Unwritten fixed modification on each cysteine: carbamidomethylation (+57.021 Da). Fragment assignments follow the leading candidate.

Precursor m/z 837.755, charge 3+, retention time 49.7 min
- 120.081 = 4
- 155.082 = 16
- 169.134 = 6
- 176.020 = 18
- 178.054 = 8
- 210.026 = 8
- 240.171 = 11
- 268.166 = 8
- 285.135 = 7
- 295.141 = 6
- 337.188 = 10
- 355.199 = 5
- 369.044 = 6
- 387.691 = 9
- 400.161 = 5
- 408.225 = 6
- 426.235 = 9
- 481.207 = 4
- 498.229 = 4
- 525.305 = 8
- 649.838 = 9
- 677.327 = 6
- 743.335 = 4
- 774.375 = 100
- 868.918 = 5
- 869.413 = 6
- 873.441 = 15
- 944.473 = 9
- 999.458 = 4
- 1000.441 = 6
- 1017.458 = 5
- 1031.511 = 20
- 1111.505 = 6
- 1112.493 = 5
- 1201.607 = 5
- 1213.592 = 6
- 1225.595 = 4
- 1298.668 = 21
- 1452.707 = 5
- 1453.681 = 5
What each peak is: [(677.327, "y6"), (774.375, "y7 +P"), (387.691, "y7(2+)"), (873.441, "y8 +V"), (944.473, "y9 +A"), (1031.511, "y10 +S"), (1201.607, "y12 +GI"), (1298.668, "y13 +P"), (649.838, "y13(2+)"), (1017.458, "b8"), (1213.592, "b10 +PV"), (498.229, "b4-H2O"), (743.335, "b6-NH3"), (999.458, "b8-H2O"), (1000.441, "b8-NH3"), (155.082, "int(PG)"), (268.166, "int(PGI)"), (355.199, "int(PGIS)"), (426.235, "int(PGISA)"), (525.305, "int(PGISAV)")]
Hits: {"ETQR[Deamidated]LMQEPVPGISAVPSETNAR": 0.60, "ETQ[Deamidated]RLMQEPVPGISAVPSETNAR": 0.20, "ETQRLMQ[Deamidated]EPVPGISAVPSETNAR": 0.05}
Neutral mass: 2510.243 Da

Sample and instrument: Digestion enzyme: trypsin. The instrument in this experiment was Q Exactive; ions were fragmented by HCD.